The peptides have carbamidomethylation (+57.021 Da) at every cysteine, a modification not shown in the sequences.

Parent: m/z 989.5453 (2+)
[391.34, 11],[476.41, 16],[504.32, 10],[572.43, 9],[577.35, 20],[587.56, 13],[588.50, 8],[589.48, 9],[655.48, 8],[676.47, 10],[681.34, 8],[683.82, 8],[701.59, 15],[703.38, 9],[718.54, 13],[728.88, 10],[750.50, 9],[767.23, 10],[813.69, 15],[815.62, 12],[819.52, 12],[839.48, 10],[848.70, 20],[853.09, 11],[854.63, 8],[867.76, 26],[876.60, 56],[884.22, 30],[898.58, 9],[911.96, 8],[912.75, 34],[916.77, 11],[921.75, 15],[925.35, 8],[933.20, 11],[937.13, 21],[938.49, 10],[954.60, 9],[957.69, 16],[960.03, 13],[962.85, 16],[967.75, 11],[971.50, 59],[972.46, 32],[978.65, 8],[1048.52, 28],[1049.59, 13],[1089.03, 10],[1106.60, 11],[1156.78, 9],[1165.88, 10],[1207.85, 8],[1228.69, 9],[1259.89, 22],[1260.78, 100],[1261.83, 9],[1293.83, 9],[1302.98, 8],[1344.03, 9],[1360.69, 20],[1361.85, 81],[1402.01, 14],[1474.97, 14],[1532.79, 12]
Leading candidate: LLNYITPDK[Label:13C(6)15N(2)]VHVMYAGK[Label:13C(6)15N(2)] (99%)
Mods: a heavy SILAC label on K9 and a heavy SILAC label on K17
Elemental formula: C79[13C]12H144N18[15N]4O24S
Calculated monoisotopic mass: 1977.0729 Da
Precursor error: +1.6 ppm
Intensity explained: 50%
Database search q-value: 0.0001
From protein: FeS assembly ATPase SufC (sufC, A0A0H3K7Q2)
Protein positions: 208-224
Neutral mass: 1977.076 Da
Annotated peaks:
[391.34, 11] ?,[476.41, 16] a4,[504.32, 10] b4,[572.43, 9] ?,[577.35, 20] y5,[587.56, 13] ?,[588.50, 8] ?,[589.48, 9] a5,[655.48, 8] ?,[676.47, 10] y6,[681.34, 8] ?,[683.82, 8] ?,[701.59, 15] b6-NH3 or b12++,[703.38, 9] ?,[718.54, 13] b6,[728.88, 10] ?,[750.50, 9] ?,[767.23, 10] ?,[813.69, 15] y7,[815.62, 12] b7,[819.52, 12] y14++,[839.48, 10] ?,[848.70, 20] ?,[853.09, 11] ?,[854.63, 8] ?,[867.76, 26] ?,[876.60, 56] y15++,[884.22, 30] b15++,[898.58, 9] ?,[911.96, 8] ?,[912.75, 34] y8,[916.77, 11] ?,[921.75, 15] ?,[925.35, 8] ?,[933.20, 11] y16++,[937.13, 21] ?,[938.49, 10] ?,[954.60, 9] ?,[957.69, 16] ?,[960.03, 13] ?,[962.85, 16] ?,[967.75, 11] ?,[971.50, 59] ?,[972.46, 32] ?,[978.65, 8] ?,[1048.52, 28] y9 or b9-H2O,[1049.59, 13] ?,[1089.03, 10] ?,[1106.60, 11] ?,[1156.78, 9] ?,[1165.88, 10] b10,[1207.85, 8] ?,[1228.69, 9] ?,[1259.89, 22] ?,[1260.78, 100] y11,[1261.83, 9] y11 isotope,[1293.83, 9] ?,[1302.98, 8] b11,[1344.03, 9] ?,[1360.69, 20] ?,[1361.85, 81] y12,[1402.01, 14] b12,[1474.97, 14] y13,[1532.79, 12] b13

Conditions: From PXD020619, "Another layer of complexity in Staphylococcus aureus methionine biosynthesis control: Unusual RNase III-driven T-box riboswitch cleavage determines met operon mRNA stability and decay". Organism of origin: Staphylococcus aureus subsp. aureus str. Newman. Protease used: trypsin. Fragmentation mode: CID. MS2 resolution: low (0.5 m/z tolerance).